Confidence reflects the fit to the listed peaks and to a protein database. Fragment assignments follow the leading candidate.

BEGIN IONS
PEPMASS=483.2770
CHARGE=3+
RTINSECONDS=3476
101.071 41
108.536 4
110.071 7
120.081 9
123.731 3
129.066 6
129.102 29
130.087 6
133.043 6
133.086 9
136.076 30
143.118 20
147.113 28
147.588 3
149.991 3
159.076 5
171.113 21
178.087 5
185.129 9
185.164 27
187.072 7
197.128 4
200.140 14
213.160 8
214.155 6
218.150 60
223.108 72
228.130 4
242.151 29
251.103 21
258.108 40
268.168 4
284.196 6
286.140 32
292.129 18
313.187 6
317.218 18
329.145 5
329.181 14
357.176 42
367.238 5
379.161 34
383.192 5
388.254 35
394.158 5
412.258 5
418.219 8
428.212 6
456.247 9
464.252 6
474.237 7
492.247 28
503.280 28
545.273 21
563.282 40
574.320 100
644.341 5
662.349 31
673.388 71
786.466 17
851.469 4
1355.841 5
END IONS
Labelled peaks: y1 +K = 147.113, y2 +A = 218.150, y3 +V = 317.218, y4 +A = 388.254, y5 +D = 503.280, y6 +A = 574.320, y7 +V = 673.388, y8 +I = 786.466, b2 +SY = 251.103, b3 +Q = 379.161, b4 +L = 492.247, b5 +A = 563.282, b6 +V = 662.349, y1-H2O = 129.102, y1-NH3 = 130.087, y2-H2O = 200.140, b4-H2O = 474.237, b5-H2O = 545.273, b6-H2O = 644.341, a2 = 223.108, a4 = 464.252, internal-AV-CO = 143.118, internal-AD-CO = 159.076, internal-AV = 171.113, internal-LA = 185.129, internal-VI-CO = 185.164, internal-AD = 187.072, internal-VI = 213.160, internal-QL-CO = 214.155, internal-QL = 242.151, internal-ADA = 258.108, internal-LAV = 284.196, internal-VAD = 286.140, internal-YQ = 292.129, internal-QLA = 313.187, internal-VADA = 357.176, internal-QLAV = 412.258, immonium Q = 101.071, immonium Y = 136.076
Top candidate: SYQLAVIVADAVAK
Confidence: 99%
Not ruled out: none
Mods: none; Formula: C66H110N16O20; Share of listed intensity explained: 88%; Bonds covered: 12 of 13; Neutral mass: 1446.809 Da; Order taken from the database: S1-Y2

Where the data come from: Peptides were generated by digestion with trypsin.